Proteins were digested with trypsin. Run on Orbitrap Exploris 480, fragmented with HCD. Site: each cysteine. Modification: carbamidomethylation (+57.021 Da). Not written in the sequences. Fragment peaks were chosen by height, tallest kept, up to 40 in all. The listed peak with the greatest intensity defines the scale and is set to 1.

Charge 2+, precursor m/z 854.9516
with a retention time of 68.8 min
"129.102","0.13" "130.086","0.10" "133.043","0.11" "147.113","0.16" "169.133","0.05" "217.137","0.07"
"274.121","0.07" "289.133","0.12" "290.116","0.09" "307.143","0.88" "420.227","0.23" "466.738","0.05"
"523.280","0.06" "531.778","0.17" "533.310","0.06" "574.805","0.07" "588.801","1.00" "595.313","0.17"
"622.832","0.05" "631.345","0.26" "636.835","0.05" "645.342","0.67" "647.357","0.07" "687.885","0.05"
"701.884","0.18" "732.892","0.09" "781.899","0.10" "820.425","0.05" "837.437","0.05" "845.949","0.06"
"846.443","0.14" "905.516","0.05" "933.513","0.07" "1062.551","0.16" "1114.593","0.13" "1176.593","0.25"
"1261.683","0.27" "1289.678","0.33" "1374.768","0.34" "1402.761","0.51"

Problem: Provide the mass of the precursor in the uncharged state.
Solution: 1707.889 Da = 2 × (m/z − 1.00728).

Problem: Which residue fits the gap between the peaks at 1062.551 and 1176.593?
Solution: The two peaks differ by 114.042; this matches asparagine (N), residue mass 114.043.

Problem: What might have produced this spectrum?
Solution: LMGHRPQLENLLCK
Confidence: secure

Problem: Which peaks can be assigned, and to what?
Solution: 147.11 is y1, 307.14 is y2, 420.23 is y3, 533.31 is y4, 647.36 is y5, 1114.59 is y9, 732.89 is y12(2+), 595.31 is b5, 820.43 is b7, 933.51 is b8, 1062.55 is b9, 531.78 is b9(2+), 1176.59 is b10, 588.80 is b10(2+), 1289.68 is b11, 645.34 is b11(2+), 1402.76 is b12, 701.88 is b12(2+), 781.90 is b13(2+), 129.10 is y1-H2O, 130.09 is y1-NH3, 289.13 is y2-H2O, 290.12 is y2-NH3, 636.84 is b11-NH3(2+), 217.14 is a2, 905.52 is a8, 1261.68 is a11, 1374.77 is a12, 845.95 is parent-H2O(2+), 846.44 is parent-NH3(2+), 274.12 is int LC, 133.04 is C(cam) immonium

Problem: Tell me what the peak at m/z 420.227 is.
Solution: At m/z 420.227: y3, corresponding to the last 3 residues (LCK), charge 1+.

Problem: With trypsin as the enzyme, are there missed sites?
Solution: No missed cleavages.

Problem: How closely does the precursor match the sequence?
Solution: m/z (calc) = 854.9529; error = -1.5 ppm.